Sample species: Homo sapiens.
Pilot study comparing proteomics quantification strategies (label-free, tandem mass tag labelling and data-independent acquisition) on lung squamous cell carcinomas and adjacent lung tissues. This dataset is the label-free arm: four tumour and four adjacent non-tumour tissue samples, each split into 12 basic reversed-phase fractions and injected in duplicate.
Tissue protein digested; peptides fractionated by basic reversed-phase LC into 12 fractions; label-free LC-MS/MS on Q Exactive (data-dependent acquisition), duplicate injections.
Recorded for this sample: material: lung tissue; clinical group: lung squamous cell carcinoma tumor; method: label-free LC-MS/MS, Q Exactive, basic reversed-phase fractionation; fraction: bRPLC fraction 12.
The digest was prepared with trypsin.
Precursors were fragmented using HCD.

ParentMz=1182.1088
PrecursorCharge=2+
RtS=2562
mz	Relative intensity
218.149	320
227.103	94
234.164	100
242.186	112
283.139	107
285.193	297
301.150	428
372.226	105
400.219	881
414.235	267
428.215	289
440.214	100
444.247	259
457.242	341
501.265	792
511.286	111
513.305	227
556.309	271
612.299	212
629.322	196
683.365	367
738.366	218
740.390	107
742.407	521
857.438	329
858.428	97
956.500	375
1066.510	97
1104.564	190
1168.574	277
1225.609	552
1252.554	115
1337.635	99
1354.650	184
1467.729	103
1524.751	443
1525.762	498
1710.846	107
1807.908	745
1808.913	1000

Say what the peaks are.
218.149 → y2 +AK
444.247 → y4 +PE
501.265 → y5 +G
629.322 → y6 +Q
742.407 → y7 +L
857.438 → y8 +D
956.500 → y9 +V
1168.574 → y11 +PD
1225.609 → y12 +G
1354.650 → y13 +E
1467.729 → y14 +L
1524.751 → y15 +G
1710.846 → y17 +SV
1807.908 → y18 +P
285.193 → b2 +(carb)-IK
457.242 → b4 +GD
556.309 → b5 +V
740.390 → b7 +PS
612.299 → y6-17
1337.635 → y13-17
440.214 → b4-17
227.103 → internal PE
283.139 → internal QGP
301.150 → internal KGD
400.219 → internal KGDV
1525.762 → y15 M+1
1808.913 → y18 M+1

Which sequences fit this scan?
{"(carb)-IKGDVPSVGLEGPDVDLQGPEAK": "secure, 98%"}

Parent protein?
Neuroblast differentiation-associated protein AHNAK (AHNAK, Q09666), residues 5208 to 5230.